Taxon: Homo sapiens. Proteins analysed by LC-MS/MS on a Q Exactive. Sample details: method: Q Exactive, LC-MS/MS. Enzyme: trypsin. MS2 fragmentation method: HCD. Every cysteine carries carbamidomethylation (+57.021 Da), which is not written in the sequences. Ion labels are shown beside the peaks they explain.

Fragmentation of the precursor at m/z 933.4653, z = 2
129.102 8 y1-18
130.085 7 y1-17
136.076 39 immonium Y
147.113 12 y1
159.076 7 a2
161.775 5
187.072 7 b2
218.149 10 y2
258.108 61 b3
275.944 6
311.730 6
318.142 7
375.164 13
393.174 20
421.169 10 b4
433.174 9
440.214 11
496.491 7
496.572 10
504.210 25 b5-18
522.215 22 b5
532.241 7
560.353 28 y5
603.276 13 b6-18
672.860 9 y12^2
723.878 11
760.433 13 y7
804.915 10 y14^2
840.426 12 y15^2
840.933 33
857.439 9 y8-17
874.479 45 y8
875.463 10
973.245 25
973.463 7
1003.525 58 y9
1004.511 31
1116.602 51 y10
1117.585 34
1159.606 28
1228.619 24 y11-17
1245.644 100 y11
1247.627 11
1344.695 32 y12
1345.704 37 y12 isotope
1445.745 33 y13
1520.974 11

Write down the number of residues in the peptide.
A total of 17 residues.

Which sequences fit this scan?
ADAYTVELENAESRVAK (prob. 99%)

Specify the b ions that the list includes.
b2, b3, b4 and b5.